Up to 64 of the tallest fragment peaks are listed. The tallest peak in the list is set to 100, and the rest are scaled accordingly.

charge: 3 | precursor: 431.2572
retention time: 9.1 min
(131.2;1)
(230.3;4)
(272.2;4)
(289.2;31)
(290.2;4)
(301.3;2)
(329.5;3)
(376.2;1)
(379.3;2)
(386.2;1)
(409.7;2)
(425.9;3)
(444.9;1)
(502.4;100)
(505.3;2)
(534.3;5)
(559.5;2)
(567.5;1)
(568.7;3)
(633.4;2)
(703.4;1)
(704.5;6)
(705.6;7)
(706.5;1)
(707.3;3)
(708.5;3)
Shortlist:
* [TMT6plex]-K[TMT6plex]AVMDNR, 0.98
Elemental formula: C49[13C]8H100N14[15N]2O15S
Error: +1.1 ppm
Matched intensity: 70%
Backbone bonds with an ion: 2 of 6
Precursor neutral mass: 1290.750 Da
Fragment ions: 289.2: y2; 379.3: b3 2+; 502.4: b5 2+; 272.2: y2-NH3

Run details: The study's record names Homo sapiens and Mus musculus. Sample details: material: sorted blood reticulocytes; method: TMT multiplexed, SPS-MS3 with FAIMS; fraction: BPRP fraction 11. The enzyme used for digestion was trypsin. Fragmentation by CID. Expect fragment mass errors of up to 0.5 m/z.